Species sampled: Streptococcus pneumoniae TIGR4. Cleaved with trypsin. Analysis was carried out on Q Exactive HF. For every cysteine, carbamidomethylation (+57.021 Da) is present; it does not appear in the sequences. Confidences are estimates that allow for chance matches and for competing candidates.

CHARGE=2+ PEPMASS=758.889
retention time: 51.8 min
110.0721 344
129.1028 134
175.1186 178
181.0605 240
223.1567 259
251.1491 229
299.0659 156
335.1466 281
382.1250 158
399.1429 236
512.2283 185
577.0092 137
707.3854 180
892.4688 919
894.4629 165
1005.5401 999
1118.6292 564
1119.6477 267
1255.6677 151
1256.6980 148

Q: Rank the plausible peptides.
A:
1) NM[+15.9949]HLIGQSQVAFR (99%)

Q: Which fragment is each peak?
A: 110.0721 [imm(H)]; 175.1186 [y1+]; 223.1567 [HL-CO internal]; 251.1491 [HL internal]; 335.1466 [b3-CH4SO+]; 382.1250 [b3-NH3+]; 399.1429 [b3+]; 512.2283 [b4+]; 707.3854 [y6+]; 892.4688 [y8+]; 1005.5401 [y9+]; 1118.6292 [y10+]; 1255.6677 [y11+]

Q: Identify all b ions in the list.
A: b3 and b4.

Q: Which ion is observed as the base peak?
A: m/z 1005.5401 is due to y9+, that is, the last 9 residues (IGQSQVAFR), charge 1+.

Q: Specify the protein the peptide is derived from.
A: Septation ring formation regulator EzrA (ezrA, Q97RK0), residues 59 to 71.

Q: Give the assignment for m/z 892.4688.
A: m/z 892.4688: y8+, the last 8 residues (GQSQVAFR), charge 1+.